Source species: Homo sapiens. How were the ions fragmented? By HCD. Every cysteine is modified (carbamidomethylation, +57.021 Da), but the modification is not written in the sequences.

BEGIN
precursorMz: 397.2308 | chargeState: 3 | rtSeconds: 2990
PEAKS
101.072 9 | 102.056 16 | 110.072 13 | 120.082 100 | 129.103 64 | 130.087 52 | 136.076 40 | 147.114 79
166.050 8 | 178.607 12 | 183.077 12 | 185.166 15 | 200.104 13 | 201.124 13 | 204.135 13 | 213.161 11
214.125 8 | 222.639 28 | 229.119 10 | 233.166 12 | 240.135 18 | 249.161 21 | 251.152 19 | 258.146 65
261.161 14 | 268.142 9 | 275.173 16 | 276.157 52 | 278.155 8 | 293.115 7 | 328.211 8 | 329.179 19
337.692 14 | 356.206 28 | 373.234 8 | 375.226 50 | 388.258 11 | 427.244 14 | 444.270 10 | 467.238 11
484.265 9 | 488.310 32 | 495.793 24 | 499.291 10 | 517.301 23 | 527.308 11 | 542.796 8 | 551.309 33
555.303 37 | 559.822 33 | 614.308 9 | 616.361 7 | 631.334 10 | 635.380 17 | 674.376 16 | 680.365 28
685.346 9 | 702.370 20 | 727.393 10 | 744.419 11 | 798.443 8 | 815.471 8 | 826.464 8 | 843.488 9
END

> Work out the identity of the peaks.
- y1 +K, 147.114
- y2 +E, 276.157
- y3 +V, 375.226
- y4 +L, 488.310
- y5 +F, 635.380
- y8(2+) +RAQ, 495.793
- y9(2+) +Q, 559.822
- b2 +AQ, 200.104
- b3 +R, 356.206
- b3(2+), 178.607
- b4 +A, 427.244
- b4(2+), 214.125
- b5 +Q, 555.303
- b5(2+), 278.155
- b6 +F, 702.370
- y1-H2O, 129.103
- y1-NH3, 130.087
- y2-H2O, 258.146
- y9-NH3(2+), 551.309
- b2-NH3, 183.077
- b6-NH3, 685.346
- a3, 328.211
- a5, 527.308
- a6, 674.376
- LV-CO internal, 185.166
- VE-CO internal, 201.124
- LV internal, 213.161
- VE internal, 229.119
- FL-CO internal, 233.166
- FL internal, 261.161
- QRAQ internal, 484.265
- Imm-Q, 101.072
- Imm-E, 102.056
- Imm-F, 120.082

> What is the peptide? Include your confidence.
AQRAQFLVEK (prob. 99%)

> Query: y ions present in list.
y1, y2, y3, y4, y5, y8 and y9.

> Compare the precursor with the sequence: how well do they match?
We calculate m/z 397.2278, so the error is +7.6 ppm.

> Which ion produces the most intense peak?
Peak m/z 120.082 -> Imm-F: the immonium ion of phenylalanine.

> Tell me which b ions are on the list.
b2, b3, b4, b5 and b6.